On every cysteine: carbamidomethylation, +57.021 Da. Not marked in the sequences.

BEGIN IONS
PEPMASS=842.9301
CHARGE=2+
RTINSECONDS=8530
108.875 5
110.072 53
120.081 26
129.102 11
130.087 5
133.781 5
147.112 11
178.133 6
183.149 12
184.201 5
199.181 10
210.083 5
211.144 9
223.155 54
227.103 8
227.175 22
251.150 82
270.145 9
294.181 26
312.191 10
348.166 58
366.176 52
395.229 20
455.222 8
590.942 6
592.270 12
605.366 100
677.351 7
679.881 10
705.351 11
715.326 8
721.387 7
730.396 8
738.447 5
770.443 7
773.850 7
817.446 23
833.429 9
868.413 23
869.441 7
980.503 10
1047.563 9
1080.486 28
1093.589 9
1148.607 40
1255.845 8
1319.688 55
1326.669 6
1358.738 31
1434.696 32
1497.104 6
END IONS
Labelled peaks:
y1: 147.112
y2: 294.181
y3: 395.229
y5: 605.366
y7: 817.446
y8: 980.503
y9: 1093.589
y11: 1319.688
y12: 1434.696
b2: 251.150
b3: 366.176
b5: 592.270
b6: 705.351
b7: 868.413
b9: 1080.486
y1-18: 129.102
y1-17: 130.087
b3-18: 348.166
a2: 223.155
int. PL-28: 183.149
int. PL: 211.144
int. PE: 227.103
int. PLT: 312.191
int. PEIYPD: 715.326
Imm-H: 110.072
Imm-F: 120.081
Best candidate: HLDPEIYPDPLTFK
ID confidence: 99%
Alternatives: none found
Molecular formula: C80H117N17O23; Matched intensity: 75%; Bonds covered: 9 of 13; Protein: Cytochrome P450 7A1 (CYP7A1, P22680); Residues: 395-408; Order not shown by the fragments: H1-L2, P4-E5, P8-D9, P10-L11

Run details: Species: Homo sapiens. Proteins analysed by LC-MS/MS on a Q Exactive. Experimental condition: method: Q Exactive, LC-MS/MS. The peptide ions were fragmented by HCD.